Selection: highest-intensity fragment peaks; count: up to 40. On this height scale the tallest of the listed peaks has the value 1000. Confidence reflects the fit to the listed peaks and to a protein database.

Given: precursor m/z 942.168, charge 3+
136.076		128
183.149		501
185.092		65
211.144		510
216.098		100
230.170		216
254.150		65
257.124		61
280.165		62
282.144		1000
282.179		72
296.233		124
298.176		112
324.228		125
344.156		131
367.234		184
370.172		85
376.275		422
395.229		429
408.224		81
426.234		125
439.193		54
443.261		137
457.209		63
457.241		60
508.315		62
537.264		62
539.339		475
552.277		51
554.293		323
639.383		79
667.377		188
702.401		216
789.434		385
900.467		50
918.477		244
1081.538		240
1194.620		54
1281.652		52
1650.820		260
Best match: (+42.01)-AAPLIPLSQQIPTGNSLYESYYK(+229.16)
Probability: 0.99
Formula: C128[13C]4H203N28[15N]O39; Share of listed intensity explained: 91%; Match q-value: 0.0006; Observed mass: 2823.482 Da
Explained peaks: 282.144: b3; 211.144: internal-PL; 183.149: internal-PL-CO; 539.339: y2; 395.229: b4; 376.275: y1; 789.434: y4; 554.293: internal-PLSQQ; 1650.820: y12; 918.477: y5; 1081.538: y6; 702.401: y3; 230.170: cleaved tag; 667.377: internal-PLSQQI; 367.234: a4; 344.156: internal-SQQ; 136.076: imm Y; 426.234: internal-PLSQ; 324.228: internal-PLI; 298.176: internal-PLS; 216.098: internal-SQ; 370.172: internal-PTGN; 282.179: internal-APL; 185.092: b2; 254.150: a3; 280.165: internal-PLS-H2O; 508.315: b5; 257.124: internal-QQ; 457.241: internal-LSQQ; 1194.620: y7; 1281.652: y8; 900.467: y5-H2O

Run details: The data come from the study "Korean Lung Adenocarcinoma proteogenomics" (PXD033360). The sample was prepared from Homo sapiens. The sample: material: lung tissue; clinical group: never-smoker lung adenocarcinoma without EGFR or ALK alteration; extract: tryptic peptides, high-pH reversed-phase fraction, global proteome; fraction: 24. Proteins were proteolysed with trypsin. Instrument = Q Exactive; fragmentation = HCD.